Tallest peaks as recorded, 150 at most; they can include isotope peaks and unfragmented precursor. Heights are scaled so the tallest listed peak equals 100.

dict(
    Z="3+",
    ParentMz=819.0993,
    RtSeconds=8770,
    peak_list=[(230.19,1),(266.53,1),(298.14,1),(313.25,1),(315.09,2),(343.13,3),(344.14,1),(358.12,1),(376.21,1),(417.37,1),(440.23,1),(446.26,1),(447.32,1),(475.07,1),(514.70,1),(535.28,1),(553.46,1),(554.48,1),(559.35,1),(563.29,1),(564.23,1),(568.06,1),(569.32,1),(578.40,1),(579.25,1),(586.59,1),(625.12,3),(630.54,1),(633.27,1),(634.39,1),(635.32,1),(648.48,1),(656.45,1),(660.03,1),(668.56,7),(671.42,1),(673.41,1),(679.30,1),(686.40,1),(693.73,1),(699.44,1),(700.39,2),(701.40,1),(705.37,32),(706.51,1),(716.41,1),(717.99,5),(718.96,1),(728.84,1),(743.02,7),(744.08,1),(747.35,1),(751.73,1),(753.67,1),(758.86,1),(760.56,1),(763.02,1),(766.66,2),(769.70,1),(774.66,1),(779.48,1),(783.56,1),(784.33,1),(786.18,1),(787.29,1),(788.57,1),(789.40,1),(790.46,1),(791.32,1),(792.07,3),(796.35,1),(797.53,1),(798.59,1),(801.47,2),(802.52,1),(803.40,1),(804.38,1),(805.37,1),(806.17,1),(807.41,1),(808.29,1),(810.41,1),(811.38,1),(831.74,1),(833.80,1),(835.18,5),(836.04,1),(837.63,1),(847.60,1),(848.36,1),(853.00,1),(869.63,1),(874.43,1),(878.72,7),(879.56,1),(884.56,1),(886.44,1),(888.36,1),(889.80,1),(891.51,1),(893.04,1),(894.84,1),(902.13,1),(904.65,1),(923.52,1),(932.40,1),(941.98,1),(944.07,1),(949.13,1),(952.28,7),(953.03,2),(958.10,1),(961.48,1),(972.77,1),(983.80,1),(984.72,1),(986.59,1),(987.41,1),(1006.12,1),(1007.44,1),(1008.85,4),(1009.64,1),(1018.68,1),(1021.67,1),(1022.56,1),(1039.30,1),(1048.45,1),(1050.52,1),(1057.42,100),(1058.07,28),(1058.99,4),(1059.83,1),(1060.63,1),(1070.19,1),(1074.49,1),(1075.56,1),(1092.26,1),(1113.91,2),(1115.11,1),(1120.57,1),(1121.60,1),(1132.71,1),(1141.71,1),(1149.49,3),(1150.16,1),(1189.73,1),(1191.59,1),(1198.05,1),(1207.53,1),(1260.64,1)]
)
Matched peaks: y8^2 = 625.12; y9^2 = 668.56; y10^2 = 717.99; y12^2 = 835.18; y13^2 = 878.72; y14^2 = 952.28; y15^2 = 1008.85; y16^2 = 1057.42; y16^3 = 705.37; y17^3 = 743.02; y18^2 = 1149.49; b4 = 343.13
Match: SAALPIFSSFVSNWDEATK[TMT6plex]R [0.99]
Modified residues: a TMT 6/10/11-plex tag on K19; Formula: C109[13C]4H172N27[15N]O33; Theoretical neutral mass: 2454.2746 Da; Explained intensity: 61%; Bonds covered: 10 of 19; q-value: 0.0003; From protein: Ribosomal L1 domain-containing protein 1 (RSL1D1, O76021); Taxon: Homo sapiens; Measured neutral mass: 2454.276 Da; Order not shown by the fragments: S1-A2, S9-F10, N13-R20

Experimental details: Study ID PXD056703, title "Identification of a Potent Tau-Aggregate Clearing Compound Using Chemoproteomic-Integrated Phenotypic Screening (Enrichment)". Species: Homo sapiens. The sample: strain: SH-SY5Y; material: cell lysate; extract: streptavidin enrichment of probe-labelled proteins. Proteins were subjected to digestion with trypsin. Setup: Orbitrap Fusion Lumos, CID. Fragment masses are of low resolution, good to about 0.5 m/z.